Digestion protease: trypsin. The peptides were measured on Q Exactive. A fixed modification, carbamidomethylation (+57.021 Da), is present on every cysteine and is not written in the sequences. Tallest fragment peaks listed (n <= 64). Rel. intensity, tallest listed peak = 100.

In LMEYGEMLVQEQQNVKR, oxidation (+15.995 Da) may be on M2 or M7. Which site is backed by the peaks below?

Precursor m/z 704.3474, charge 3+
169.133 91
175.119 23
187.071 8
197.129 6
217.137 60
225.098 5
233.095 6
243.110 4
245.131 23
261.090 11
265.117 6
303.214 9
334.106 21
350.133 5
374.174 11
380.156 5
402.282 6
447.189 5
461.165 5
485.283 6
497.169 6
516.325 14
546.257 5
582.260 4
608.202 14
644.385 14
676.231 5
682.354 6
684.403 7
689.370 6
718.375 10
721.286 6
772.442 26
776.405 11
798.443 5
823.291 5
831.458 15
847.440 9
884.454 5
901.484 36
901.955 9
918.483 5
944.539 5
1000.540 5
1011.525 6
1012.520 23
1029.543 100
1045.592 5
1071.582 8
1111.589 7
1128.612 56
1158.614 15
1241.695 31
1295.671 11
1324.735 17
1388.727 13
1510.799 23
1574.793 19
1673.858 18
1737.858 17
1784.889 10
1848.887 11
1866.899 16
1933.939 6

M7 is the site: LMEYGEM[+15.9949]LVQEQQNVKR. What is seen for b2 at 245.131, y13 at 1574.793 and y14 at 1737.858 fits M7 and does not fit M2.

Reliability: 99%
Assigned peaks: 175.119 = y1, 187.071 = internal GE, 217.137 = a2, 233.095 = internal ME-CO, 243.110 = internal QN, 245.131 = b2, 261.090 = internal ME, 303.214 = y2, 334.106 = internal GEM[+15.9949], 350.133 = internal EYG, 374.174 = b3, 402.282 = y3, 447.189 = internal GEM[+15.9949]L, 497.169 = internal YGEM[+15.9949], 516.325 = y4, 644.385 = y5, 772.442 = y6, 884.454 = y7-NH3, 901.484 = y7, 1011.525 = y8-H2O, 1012.520 = y8-NH3, 1029.543 = y8, 1111.589 = y9-NH3, 1128.612 = y9, 1241.695 = y10, 1324.735 = y11-CH4SO, 1388.727 = y11, 1510.799 = y13-CH4SO, 1574.793 = y13, 1673.858 = y14-CH4SO, 1737.858 = y14, 1848.887 = y15-H2O, 1866.899 = y15, 1933.939 = y16-CH4SO